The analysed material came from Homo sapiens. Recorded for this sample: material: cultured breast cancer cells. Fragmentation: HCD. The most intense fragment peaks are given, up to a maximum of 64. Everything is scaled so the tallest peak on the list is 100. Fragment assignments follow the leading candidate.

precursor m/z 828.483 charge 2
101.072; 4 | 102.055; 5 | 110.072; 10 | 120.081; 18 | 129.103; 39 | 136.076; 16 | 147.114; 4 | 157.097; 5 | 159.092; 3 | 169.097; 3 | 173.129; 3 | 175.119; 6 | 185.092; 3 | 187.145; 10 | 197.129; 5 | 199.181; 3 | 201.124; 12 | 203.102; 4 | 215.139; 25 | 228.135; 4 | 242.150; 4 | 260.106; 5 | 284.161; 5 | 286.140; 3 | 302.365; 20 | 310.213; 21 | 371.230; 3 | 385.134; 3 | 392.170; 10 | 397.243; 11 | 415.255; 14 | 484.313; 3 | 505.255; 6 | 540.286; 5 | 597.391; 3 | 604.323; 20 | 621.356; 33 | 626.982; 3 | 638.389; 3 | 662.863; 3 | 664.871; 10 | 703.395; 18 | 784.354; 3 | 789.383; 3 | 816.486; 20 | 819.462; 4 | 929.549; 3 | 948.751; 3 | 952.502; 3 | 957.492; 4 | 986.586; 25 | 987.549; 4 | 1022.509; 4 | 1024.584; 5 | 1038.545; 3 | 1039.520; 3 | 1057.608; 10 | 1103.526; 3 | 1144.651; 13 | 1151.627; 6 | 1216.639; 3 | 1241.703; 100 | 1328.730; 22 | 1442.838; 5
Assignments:
ion	m/z
y1	175.12
y3	392.17
y4	505.26
y5	604.32
y6	703.40
y9	986.59
y11	1144.65
y12	1241.70
y12 2+	621.36
y13	1328.73
y13 2+	664.87
b2	215.14
b4	415.26
b2-H2O	197.13
b3-H2O	310.21
b4-H2O	397.24
a2	187.15
internal SP-CO	157.10
internal LS-CO	173.13
internal SP	185.09
internal LS	201.12
internal AGL	242.15
Best candidate: LTLSPSAGLLVVLC(+57.02)GR
Conf.: 99%
Next best: -
PTMs: carbamidomethylation on C14; Chemical formula: C73H130N20O21S; Monoisotopic mass: 1654.9440 Da; Explained intensity: 59%; Backbone bonds with an ion: 10 of 15; Protein: Serine/threonine-protein kinase MRCK gamma (CDC42BPG, Q6DT37); Measured neutral mass: 1654.951 Da